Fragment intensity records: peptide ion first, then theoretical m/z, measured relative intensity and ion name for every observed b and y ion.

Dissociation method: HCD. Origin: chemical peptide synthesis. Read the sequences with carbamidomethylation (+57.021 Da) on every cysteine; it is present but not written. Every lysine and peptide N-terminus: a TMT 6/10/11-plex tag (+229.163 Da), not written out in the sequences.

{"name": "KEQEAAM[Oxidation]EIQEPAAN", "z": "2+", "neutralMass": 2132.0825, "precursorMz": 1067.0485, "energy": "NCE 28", "peaks": [[204.098, 40, "y2"], [275.135, 20, "y3"], [372.188, 599, "y4"], [501.230, 70, "y5"], [587.428, 20, "b1"], [629.289, 50, "y6"], [631.844, 20, "b7 2+"], [696.366, 100, "b8 2+"], [716.471, 20, "b2"], [742.373, 10, "y7"], [752.908, 170, "b9 2+"], [816.937, 270, "b10 2+"], [844.529, 20, "b3"], [881.458, 999, "b11 2+"], [929.985, 70, "b12 2+"], [965.503, 270, "b13 2+"], [973.572, 40, "b4"], [1001.022, 290, "b14 2+"], [1044.609, 40, "b5"], [1115.646, 40, "b6"], [1262.682, 20, "b7"], [1391.724, 40, "b8"], [1504.808, 60, "b9"], [1632.867, 40, "b10"], [1761.909, 70, "b11"]]}

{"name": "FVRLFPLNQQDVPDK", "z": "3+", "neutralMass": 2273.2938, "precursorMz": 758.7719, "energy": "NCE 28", "peaks": [[294.681, 161, "y3 2+"], [376.276, 419, "y1"], [446.784, 64, "b5 2+"], [491.303, 32, "y2"], [551.852, 32, "b7 2+"], [588.355, 870, "y3"], [608.874, 97, "b8 2+"], [672.903, 161, "b9 2+"], [687.424, 290, "y4"], [691.878, 64, "y10 2+"], [736.932, 258, "b10 2+"], [794.446, 999, "b11 2+"], [802.451, 129, "y5"], [843.980, 516, "b12 2+"], [892.561, 64, "b5"], [950.020, 161, "b14 2+"]]}

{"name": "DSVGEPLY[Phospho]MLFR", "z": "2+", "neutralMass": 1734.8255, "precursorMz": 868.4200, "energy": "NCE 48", "peaks": [[175.119, 669, "y1"], [322.187, 190, "y2"], [345.197, 669, "b1"], [432.229, 579, "b2"], [435.271, 100, "y3"], [531.298, 240, "b3"], [566.312, 70, "y4"], [588.319, 430, "b4"], [717.362, 999, "b5"], [814.414, 110, "b6"], [927.498, 250, "b7"], [1019.478, 160, "y7"]]}

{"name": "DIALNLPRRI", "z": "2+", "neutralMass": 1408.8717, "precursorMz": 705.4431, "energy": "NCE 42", "peaks": [[288.203, 200, "y2"], [345.197, 999, "b1"], [458.281, 300, "b2"], [476.806, 330, "y8 2+"], [529.318, 430, "b3"], [533.348, 250, "y9 2+"], [541.357, 130, "y4"], [561.845, 110, "b8 2+"], [639.896, 190, "b9 2+"], [642.402, 240, "b4"], [756.445, 709, "b5"], [869.529, 230, "b6"], [881.568, 80, "y7"], [952.605, 110, "y8"], [1065.689, 160, "y9"], [1122.683, 90, "b8"]]}

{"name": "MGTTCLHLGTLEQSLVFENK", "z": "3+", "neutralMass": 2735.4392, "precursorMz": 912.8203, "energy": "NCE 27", "peaks": [[376.276, 333, "y1"], [490.319, 333, "y2"], [515.754, 666, "b7 2+"], [572.296, 333, "b8 2+"], [619.361, 333, "y3"], [651.331, 333, "b10 2+"], [766.430, 999, "y4"], [772.394, 333, "b12 2+"], [836.423, 666, "b13 2+"], [865.498, 666, "y5"], [879.939, 666, "b14 2+"], [936.481, 666, "b15 2+"], [986.016, 999, "b16 2+"]]}

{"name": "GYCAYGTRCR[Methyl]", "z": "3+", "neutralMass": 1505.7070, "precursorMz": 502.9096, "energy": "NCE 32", "peaks": [[189.135, 320, "y1"], [253.137, 30, "y3 2+"], [287.192, 60, "b1"], [303.661, 30, "y4 2+"], [332.171, 70, "y5 2+"], [349.165, 140, "y2"], [413.703, 90, "y6 2+"], [449.222, 80, "y7 2+"], [450.255, 280, "b2"], [529.237, 90, "y8 2+"], [579.782, 230, "b8 2+"], [610.286, 420, "b3"], [610.769, 90, "y9 2+"], [659.797, 120, "b9 2+"], [663.336, 100, "y5"], [681.323, 999, "b4"], [844.386, 80, "b5"], [901.408, 60, "b6"]]}

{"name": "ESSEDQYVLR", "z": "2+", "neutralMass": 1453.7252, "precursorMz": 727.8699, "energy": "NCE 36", "peaks": [[175.119, 999, "y1"], [288.203, 120, "y2"], [359.213, 350, "b1"], [387.271, 80, "y3"], [446.245, 130, "b2"], [533.277, 140, "b3"], [550.335, 80, "y4"], [662.319, 260, "b4"], [678.393, 739, "y5"], [777.346, 819, "b5"], [793.420, 100, "y6"], [905.405, 579, "b6"], [922.463, 110, "y7"], [1009.495, 40, "y8"], [1068.468, 230, "b7"], [1096.527, 120, "y9"], [1167.537, 80, "b8"], [1280.621, 240, "b9"]]}

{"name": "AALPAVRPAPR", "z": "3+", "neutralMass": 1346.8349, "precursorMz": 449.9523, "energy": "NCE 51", "peaks": [[172.108, 20, "y3 2+"], [175.119, 290, "y1"], [272.172, 170, "y2"], [301.207, 619, "b1"], [343.209, 60, "y3"], [372.244, 999, "b2"], [432.264, 20, "y8 2+"], [440.262, 330, "y4"], [454.798, 10, "b7 2+"], [485.328, 669, "b3"], [582.381, 40, "b4"], [653.418, 80, "b5"], [752.487, 10, "b6"], [863.521, 20, "y8"]]}

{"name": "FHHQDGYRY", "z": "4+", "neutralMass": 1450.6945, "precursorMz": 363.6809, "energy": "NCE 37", "peaks": [[182.081, 30, "y1"], [217.790, 20, "b3 3+"], [257.652, 20, "b2 2+"], [260.477, 10, "b4 3+"], [298.819, 10, "b5 3+"], [326.182, 80, "b3 2+"], [338.182, 579, "y2"], [377.239, 599, "b1"], [390.211, 50, "b4 2+"], [447.725, 40, "b5 2+"], [476.235, 10, "b6 2+"], [501.246, 180, "y3"], [514.298, 999, "b2"], [558.267, 190, "y4"], [651.356, 60, "b3"], [673.294, 20, "y5"], [801.353, 10, "y6"]]}

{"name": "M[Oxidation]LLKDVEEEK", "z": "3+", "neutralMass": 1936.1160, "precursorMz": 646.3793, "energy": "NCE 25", "peaks": [[376.276, 160, "y1"], [377.206, 70, "b1"], [480.819, 90, "b4 2+"], [490.290, 30, "b2"], [505.318, 120, "y2"], [538.333, 999, "b5 2+"], [587.867, 240, "b6 2+"], [603.374, 50, "b3"], [634.361, 180, "y3"], [652.388, 240, "b7 2+"], [667.882, 120, "y7 2+"], [716.910, 170, "b8 2+"], [724.424, 120, "y8 2+"], [763.404, 200, "y4"], [780.966, 230, "y9 2+"], [862.472, 629, "y5"], [977.499, 60, "y6"]]}

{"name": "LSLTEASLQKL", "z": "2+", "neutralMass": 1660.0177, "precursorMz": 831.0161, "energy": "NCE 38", "peaks": [[343.254, 999, "b1"], [430.286, 779, "b2"], [489.360, 619, "y2"], [543.370, 490, "b3"], [617.418, 539, "y3"], [644.418, 370, "b4"], [730.502, 250, "y4"], [765.469, 480, "b10 2+"], [773.461, 579, "b5"], [817.534, 440, "y5"], [844.498, 440, "b6"], [888.572, 390, "y6"], [931.530, 420, "b7"], [1017.614, 250, "y7"], [1044.614, 170, "b8"], [1118.662, 350, "y8"], [1172.672, 250, "b9"], [1231.746, 130, "y9"], [1318.778, 380, "y10"]]}

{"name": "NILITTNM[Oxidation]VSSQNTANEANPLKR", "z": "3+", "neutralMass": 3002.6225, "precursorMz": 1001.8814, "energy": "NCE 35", "peaks": [[175.119, 270, "y1"], [344.213, 519, "b1"], [371.760, 90, "y4 2+"], [428.782, 60, "y5 2+"], [457.297, 689, "b2"], [464.301, 80, "y6 2+"], [532.377, 60, "y2"], [570.381, 999, "b3"], [621.362, 70, "y9 2+"], [683.465, 739, "b4"], [728.907, 60, "y11 2+"], [742.514, 310, "y4"], [784.513, 240, "b5"], [792.936, 50, "y12 2+"], [836.452, 90, "y13 2+"], [856.557, 70, "y5"], [879.968, 90, "y14 2+"], [885.561, 140, "b6"], [927.594, 190, "y6"], [929.503, 50, "y15 2+"], [999.604, 150, "b7"], [1056.636, 100, "y7"], [1146.639, 50, "b8"], [1170.679, 190, "y8"], [1241.716, 200, "y9"], [1342.764, 140, "y10"], [1456.807, 170, "y11"], [1584.865, 60, "y12"], [1671.898, 40, "y13"], [1758.930, 130, "y14"]]}

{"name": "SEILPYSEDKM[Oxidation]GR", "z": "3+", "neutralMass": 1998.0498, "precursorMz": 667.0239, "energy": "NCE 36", "peaks": [[175.119, 230, "y1"], [232.140, 110, "y2"], [317.202, 120, "b1"], [368.720, 220, "y4 2+"], [426.234, 70, "y5 2+"], [446.245, 470, "b2"], [559.329, 679, "b3"], [664.329, 100, "y9 2+"], [672.413, 999, "b4"], [720.871, 30, "y10 2+"], [912.976, 90, "b12 2+"], [932.529, 70, "b6"], [1019.561, 30, "b7"], [1067.535, 20, "y7"], [1148.604, 40, "b8"], [1263.631, 440, "b9"], [1327.651, 50, "y9"]]}

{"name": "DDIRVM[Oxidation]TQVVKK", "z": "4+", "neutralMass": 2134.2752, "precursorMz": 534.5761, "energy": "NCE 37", "peaks": [[345.197, 59, "b1"], [365.208, 59, "b4 2+"], [367.270, 36, "y2 2+"], [376.276, 48, "y1"], [416.805, 71, "y3 2+"], [460.224, 999, "b2"], [466.339, 95, "y4 2+"], [530.368, 166, "y5 2+"], [559.360, 690, "y10 3+"], [573.308, 36, "b3"], [580.892, 119, "y6 2+"], [597.702, 24, "y11 3+"], [703.944, 12, "y8 2+"], [880.511, 24, "b11 2+"]]}